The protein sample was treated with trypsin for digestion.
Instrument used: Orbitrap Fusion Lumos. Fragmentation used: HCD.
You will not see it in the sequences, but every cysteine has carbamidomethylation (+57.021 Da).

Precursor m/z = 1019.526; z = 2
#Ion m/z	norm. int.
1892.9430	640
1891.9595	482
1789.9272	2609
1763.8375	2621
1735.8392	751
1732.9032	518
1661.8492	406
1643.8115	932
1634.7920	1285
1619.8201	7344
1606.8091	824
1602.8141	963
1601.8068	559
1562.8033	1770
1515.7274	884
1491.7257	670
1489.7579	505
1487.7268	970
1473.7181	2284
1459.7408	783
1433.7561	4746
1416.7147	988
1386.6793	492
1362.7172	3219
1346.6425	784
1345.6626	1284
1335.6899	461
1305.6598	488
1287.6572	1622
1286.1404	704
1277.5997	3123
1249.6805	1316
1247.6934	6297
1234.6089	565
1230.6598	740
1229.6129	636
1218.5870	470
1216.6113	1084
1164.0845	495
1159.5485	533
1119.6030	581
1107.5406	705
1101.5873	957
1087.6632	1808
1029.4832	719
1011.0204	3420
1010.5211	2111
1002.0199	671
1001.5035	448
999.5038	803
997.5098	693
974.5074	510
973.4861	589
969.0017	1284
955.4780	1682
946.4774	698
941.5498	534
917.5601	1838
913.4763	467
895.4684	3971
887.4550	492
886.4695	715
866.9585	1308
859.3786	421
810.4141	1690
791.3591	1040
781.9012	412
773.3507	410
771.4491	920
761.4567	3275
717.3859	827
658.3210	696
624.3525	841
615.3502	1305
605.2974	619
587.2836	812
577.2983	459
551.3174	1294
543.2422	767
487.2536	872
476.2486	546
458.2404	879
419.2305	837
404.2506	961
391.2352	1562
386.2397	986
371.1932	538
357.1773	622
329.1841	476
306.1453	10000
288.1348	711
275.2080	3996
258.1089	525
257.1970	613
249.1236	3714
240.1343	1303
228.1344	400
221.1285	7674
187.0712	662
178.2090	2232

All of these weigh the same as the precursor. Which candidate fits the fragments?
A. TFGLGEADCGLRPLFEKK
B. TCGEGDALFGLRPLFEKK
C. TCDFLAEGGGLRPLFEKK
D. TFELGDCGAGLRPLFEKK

A; TFGLGEADCGLRPLFEKK. The number of matched b and y ions is 32 for A, 13 for B, 13 for C and 16 for D.

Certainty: 99%
Peaks accounted for:
mz,ion
306.1453,b3
221.1285,a2
1619.8201,y14
1247.6934,y10
1433.7561,y12
275.2080,y2
895.4684,y16++
249.1236,b2
1011.0204,prec-NH3++
761.4567,y6
1362.7172,y11
1277.5997,b12
1763.8375,b16
1789.9272,y16
1010.5211,prec-H2O++
917.5601,y7
1087.6632,y9
1562.8033,y13
810.4141,y14++
391.2352,a4
866.9585,y15++
615.3502,y10-H2O++
551.3174,y4
1634.7920,b15
969.0017,y17++
791.3591,b8
1416.7147,y12-NH3
386.2397,y3-H2O
1487.7268,b14
1602.8141,y14-NH3
404.2506,y3
458.2404,b5-H2O
487.2536,internal-PLFE
624.3525,y10++
419.2305,b4
717.3859,y12++
1606.8091,a15
587.2836,b6-H2O
1459.7408,a14
1735.8392,a16
1230.6598,y10-NH3
886.4695,y16-H2O++
288.1348,b3-H2O
946.4774,b17++
658.3210,b7-H2O
187.0712,internal-GE
357.1773,internal-GLGE
605.2974,b6
257.1970,y2-H2O
1601.8068,y14-H2O
476.2486,b5
371.1932,internal-LGEA
258.1089,internal-GEA
1732.9032,y15
1891.9595,b17
577.2983,a6
781.9012,y13++
773.3507,b8-H2O
228.1344,internal-GLG